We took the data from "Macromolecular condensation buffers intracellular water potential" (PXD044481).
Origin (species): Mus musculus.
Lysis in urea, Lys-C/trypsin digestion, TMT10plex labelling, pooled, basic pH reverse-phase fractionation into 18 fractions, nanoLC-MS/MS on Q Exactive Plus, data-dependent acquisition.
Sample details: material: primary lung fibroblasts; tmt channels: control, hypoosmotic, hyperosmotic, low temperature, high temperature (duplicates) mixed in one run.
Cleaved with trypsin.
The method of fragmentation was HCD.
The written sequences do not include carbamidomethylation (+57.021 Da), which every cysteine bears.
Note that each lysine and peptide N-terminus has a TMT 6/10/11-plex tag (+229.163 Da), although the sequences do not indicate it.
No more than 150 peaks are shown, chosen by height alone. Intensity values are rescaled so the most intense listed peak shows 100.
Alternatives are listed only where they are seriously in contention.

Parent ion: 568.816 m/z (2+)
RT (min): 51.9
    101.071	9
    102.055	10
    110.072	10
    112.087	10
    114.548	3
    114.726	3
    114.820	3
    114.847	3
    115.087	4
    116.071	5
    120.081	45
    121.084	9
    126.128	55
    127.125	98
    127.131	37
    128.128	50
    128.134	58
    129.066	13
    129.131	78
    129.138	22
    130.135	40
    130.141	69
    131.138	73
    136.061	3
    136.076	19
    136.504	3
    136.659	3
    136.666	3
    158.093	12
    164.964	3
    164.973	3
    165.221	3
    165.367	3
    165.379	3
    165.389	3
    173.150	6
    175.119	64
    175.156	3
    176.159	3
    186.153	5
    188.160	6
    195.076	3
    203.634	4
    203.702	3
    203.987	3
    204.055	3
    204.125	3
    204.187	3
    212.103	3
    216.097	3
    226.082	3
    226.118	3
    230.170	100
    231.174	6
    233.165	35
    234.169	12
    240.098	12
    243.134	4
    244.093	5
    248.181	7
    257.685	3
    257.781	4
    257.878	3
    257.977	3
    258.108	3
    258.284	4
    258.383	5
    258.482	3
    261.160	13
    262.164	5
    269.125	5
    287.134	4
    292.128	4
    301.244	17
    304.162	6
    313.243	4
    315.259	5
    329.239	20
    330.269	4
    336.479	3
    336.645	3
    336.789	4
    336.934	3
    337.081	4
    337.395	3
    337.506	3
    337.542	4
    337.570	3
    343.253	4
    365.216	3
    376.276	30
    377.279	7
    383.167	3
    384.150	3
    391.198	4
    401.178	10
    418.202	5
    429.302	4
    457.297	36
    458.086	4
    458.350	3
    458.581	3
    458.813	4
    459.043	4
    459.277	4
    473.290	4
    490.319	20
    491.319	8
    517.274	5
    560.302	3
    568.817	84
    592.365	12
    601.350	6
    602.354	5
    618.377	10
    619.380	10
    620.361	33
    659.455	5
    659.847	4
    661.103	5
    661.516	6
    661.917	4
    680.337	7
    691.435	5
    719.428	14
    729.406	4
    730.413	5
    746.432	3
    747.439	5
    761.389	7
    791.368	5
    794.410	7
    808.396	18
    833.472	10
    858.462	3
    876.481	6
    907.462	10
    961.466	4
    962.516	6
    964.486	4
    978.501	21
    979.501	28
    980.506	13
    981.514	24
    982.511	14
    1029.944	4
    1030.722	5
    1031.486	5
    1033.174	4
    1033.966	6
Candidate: VQYVNER (almost certain, 99%)
Molecular formula: C47[13C]4H82N13[15N]O15
Calculated monoisotopic mass: 1135.6189 Da
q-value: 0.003
Precursor neutral mass: 1135.617 Da
Peak identities: y1 (175.12) | y2 (304.16) | y3 (418.20) | y4 (517.27) | y5 (680.34) | y6 (808.40) | b1 (329.24) | b2 (457.30) | b3 (620.36) | b4 (719.43) | b5 (833.47) | b6 (962.52) | y1-NH3 (158.09) | y2-NH3 (287.13) | y3-NH3 (401.18) | y6-NH3 (791.37) | a1 (301.24) | a2 (429.30) | a3 (592.37) | a4 (691.44) | parent-NH3++ (560.30) | parent++ (568.82) | internal QYV (391.20) | immonium Q (101.07) | immonium E (102.06) | immonium R-NH3 (112.09) | immonium Y (136.08) | tag ion (230.17) | reporter (126.13) | reporter (127.13) | reporter (127.13) | reporter (128.13) | reporter (128.13) | reporter (129.13) | reporter (129.14) | reporter (130.14) | reporter (130.14) | reporter (131.14) | tag ion iso1 (231.17)